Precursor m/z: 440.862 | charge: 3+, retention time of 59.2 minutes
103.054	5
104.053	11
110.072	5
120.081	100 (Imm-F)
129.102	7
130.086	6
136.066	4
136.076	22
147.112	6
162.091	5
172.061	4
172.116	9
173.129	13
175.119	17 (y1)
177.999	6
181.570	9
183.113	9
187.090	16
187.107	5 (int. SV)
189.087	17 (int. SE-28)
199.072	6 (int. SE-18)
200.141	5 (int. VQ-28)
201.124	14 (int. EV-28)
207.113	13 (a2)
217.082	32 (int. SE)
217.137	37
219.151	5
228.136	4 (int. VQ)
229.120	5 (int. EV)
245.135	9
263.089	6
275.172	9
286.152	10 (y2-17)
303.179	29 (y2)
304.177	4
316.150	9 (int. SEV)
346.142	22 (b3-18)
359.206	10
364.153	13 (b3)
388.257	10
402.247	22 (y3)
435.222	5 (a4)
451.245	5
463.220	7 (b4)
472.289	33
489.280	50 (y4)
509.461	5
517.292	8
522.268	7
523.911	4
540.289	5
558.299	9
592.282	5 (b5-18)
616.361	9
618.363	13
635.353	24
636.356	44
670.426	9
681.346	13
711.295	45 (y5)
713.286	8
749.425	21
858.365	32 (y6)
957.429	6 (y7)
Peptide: FSEVFC[Cysteinyl]SVQR 0.90
Mods: cysteinylation on C6
Theoretical neutral mass: 1319.5638 Da
Explained intensity: 52%
Backbone bonds with an ion: 7 of 9
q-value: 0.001
Residues whose order the peaks leave open: F1-E3

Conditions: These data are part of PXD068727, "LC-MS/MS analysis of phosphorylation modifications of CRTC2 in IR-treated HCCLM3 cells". Derived from Homo sapiens. Sample conditions: strain: HCCLM3; material: cells; treatment: ionizing irradiation; extract: CRTC2 pull-down, tryptic digest. The digest was prepared with trypsin. Instrument: Orbitrap Eclipse, HCD.